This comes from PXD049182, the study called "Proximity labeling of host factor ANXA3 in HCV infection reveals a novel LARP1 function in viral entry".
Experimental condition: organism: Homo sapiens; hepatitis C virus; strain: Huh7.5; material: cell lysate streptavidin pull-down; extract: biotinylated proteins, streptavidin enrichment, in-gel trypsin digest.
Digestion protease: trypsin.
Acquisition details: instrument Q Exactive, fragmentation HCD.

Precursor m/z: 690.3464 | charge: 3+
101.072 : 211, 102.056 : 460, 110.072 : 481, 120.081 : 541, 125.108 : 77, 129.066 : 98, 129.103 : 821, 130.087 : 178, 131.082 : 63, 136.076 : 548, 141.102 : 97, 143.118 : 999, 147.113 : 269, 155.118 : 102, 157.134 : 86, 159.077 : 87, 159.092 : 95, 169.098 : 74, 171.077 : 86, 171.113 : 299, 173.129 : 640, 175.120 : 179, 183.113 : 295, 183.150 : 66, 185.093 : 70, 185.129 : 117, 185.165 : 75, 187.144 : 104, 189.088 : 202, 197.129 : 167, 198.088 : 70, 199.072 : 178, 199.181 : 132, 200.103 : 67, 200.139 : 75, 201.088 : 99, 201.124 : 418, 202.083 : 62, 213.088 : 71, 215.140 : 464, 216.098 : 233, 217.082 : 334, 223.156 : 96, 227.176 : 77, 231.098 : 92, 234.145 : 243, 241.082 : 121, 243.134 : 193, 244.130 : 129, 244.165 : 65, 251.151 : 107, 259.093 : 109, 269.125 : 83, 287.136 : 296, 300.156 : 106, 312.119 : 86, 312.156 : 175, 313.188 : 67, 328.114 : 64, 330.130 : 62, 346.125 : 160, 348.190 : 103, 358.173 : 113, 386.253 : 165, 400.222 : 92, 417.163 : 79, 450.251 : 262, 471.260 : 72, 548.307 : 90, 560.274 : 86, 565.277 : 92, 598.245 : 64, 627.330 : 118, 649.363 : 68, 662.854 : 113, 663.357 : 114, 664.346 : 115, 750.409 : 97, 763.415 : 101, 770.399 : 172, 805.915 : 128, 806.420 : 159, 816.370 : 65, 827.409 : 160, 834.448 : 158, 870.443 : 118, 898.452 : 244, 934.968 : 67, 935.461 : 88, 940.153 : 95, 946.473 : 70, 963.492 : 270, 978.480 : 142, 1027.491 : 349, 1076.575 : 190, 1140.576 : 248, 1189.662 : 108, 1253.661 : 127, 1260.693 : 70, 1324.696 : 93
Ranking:
1. LSEEASQALIEAYVDM[Oxidation]RK (prob. 99%)
Molecular formula: C88H145N23O32S
Matched intensity: 54%
Protein match: DNA replication licensing factor MCM4 (MCM4, P33991)
Location: 702-719
Observed mass: 2068.017 Da
Order taken from the database: S6-Q7, M16-R17
Peak assignments:
m/z 101.07: immonium Q
m/z 102.06: immonium E
m/z 129.10: y1-18
m/z 130.09: y1-17
m/z 136.08: immonium Y
m/z 147.11: y1
m/z 173.13: a2
m/z 183.11: b2-18
m/z 201.12: b2
m/z 269.13: int(ASQ-18)
m/z 287.14: int(ASQ)
m/z 312.12: int(EEA-18)
m/z 312.16: b3-18
m/z 313.19: int(QAL)
m/z 328.11: int(SEE-18)
m/z 330.13: int(EEA)
m/z 346.13: int(SEE)
m/z 358.17: int(ASQA)
m/z 386.25: y3-64
m/z 400.22: int(SQAL)
m/z 417.16: int(SEEA)
m/z 450.25: y3
m/z 565.28: y4
m/z 627.33: y10^2
m/z 662.85: y11^2
m/z 663.36: y11^2 M+1
m/z 664.35: y5
m/z 763.42: y6-64
m/z 770.40: y13^2
m/z 805.92: y14^2
m/z 806.42: y14^2 M+1
m/z 816.37: b8
m/z 827.41: y6
m/z 834.45: y7-64
m/z 870.44: y15^2
m/z 898.45: y7
m/z 934.97: y16^2
m/z 935.46: y16^2 M+1
m/z 946.47: y17-64^2
m/z 963.49: y8-64
m/z 978.48: y17^2
m/z 1027.49: y8
m/z 1076.58: y9-64
m/z 1140.58: y9
m/z 1189.66: y10-64
m/z 1253.66: y10
m/z 1260.69: y11-64
m/z 1324.70: y11